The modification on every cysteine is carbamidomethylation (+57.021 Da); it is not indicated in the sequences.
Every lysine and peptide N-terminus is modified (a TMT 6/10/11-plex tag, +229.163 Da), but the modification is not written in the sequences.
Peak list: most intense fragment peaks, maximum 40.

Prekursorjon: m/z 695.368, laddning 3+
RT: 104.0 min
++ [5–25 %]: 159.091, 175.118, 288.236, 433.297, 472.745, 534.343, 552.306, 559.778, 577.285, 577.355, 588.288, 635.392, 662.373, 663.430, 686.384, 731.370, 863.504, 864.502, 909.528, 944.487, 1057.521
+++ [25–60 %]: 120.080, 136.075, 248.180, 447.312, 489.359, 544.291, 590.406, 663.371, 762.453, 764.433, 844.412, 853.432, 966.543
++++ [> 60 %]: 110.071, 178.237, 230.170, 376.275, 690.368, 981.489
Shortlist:
* MESLYQHGFGDTIK, very strong
Mods: only the fixed ones; Matched intensity: 62%; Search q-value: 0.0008; Protein: PNPLA domain-containing protein (PNPLA4, A0ABI7VWQ3); Precursor neutral mass: 2083.082 Da; Order taken from the database: M1-S3, G10-D11
Peak identities:
y1	376.275
y2	489.359
y3	590.406
y5	762.453
y6	909.528
y7	966.543
y8++	552.306
b3	577.285
b4	690.368
b5	853.432
b6	981.489
b7++	559.778
b8++	588.288
a4	662.373
imm. H	110.071
imm. F	120.080
imm. Y	136.075
tag ion	230.170
Probably mixed in: ADQWNVNYVETSAK [z=3] - y2 447.312, y3 534.343, b3 544.291, y4 635.392, y5 764.433, b5 844.412, y6 863.504, b7 1057.521

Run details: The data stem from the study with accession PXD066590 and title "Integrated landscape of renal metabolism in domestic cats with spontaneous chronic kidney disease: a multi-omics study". The sample derives from Felis catus. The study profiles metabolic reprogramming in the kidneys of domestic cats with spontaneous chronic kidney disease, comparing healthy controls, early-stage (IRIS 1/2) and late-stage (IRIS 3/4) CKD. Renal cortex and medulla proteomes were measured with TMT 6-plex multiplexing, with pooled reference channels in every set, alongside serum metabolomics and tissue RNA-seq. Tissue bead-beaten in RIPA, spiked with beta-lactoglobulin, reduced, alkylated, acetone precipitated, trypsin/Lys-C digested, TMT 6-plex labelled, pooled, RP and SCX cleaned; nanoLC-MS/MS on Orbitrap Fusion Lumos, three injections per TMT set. Proteolysis: trypsin. Acquisition was done on Orbitrap Fusion Lumos.